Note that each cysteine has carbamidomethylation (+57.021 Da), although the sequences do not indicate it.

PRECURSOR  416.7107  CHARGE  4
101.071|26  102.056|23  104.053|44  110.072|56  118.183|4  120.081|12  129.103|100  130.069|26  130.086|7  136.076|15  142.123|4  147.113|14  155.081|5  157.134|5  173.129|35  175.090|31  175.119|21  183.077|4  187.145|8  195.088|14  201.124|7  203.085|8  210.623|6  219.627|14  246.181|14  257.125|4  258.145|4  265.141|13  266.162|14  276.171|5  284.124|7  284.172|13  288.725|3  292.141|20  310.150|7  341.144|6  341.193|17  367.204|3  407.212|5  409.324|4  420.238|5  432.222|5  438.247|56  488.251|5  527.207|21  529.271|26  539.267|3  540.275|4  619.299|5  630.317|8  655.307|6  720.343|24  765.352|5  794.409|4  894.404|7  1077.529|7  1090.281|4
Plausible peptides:
1. MAQGAKPGEGGELPGHK (prob. 99%)
Mods: none; Theoretical neutral mass: 1662.8148 Da; Matched intensity: 62%; Bonds covered: 8 of 16; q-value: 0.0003; Protein: Glutamate synthase [NADH] (en(am)-2, V5IN94); Organism: Neurospora crassa; Measured neutral mass: 1662.814 Da; Residues whose order the peaks leave open: M1-A2, Q3-K6, P7-E9, G10-E12
Assigned peaks:
101.071|26(Q immonium)  102.056|23(E immonium)  104.053|44(M immonium)  110.072|56(H immonium)  118.183|4(?)  120.081|12(?)  129.103|100(y1-H2O)  130.069|26(?)  130.086|7(y1-NH3)  136.076|15(?)  142.123|4(?)  147.113|14(y1)  155.081|5(?)  157.134|5(?)  173.129|35(?)  175.090|31(a2)  175.119|21(?)  183.077|4(?)  187.145|8(?)  195.088|14(?)  201.124|7(?)  203.085|8(b2)  210.623|6(?)  219.627|14(y4(2+))  246.181|14(?)  257.125|4(internal-AQG)  258.145|4(?)  265.141|13(?)  266.162|14(y2-H2O)  276.171|5(y5(2+))  284.124|7(internal-PGE)  284.172|13(y2)  288.725|3(?)  292.141|20(internal-PGH)  310.150|7(?)  341.144|6(internal-PGEG)  341.193|17(y3)  367.204|3(?)  407.212|5(?)  409.324|4(?)  420.238|5(y4-H2O)  432.222|5(?)  438.247|56(y4)  488.251|5(?)  527.207|21(internal-PGEGGE)  529.271|26(?)  539.267|3(y11(2+))  540.275|4(?)  619.299|5(?)  630.317|8(y13-NH3(2+))  655.307|6(?)  720.343|24(?)  765.352|5(?)  794.409|4(y8)  894.404|7(?)  1077.529|7(y11)  1090.281|4(?)

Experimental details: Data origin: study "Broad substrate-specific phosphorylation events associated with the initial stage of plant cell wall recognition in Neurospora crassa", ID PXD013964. The sample analysed here came from Neurospora crassa. Sample details: strain: FGSC 2489; genotype: wild type; medium: Vogel's salts, pre-grown on 2% sucrose; treatment: D-galacturonic acid + L-rhamnose; dose: 1 mM each; time: 2 minute. Enzyme: trypsin. Which instrument? Q Exactive.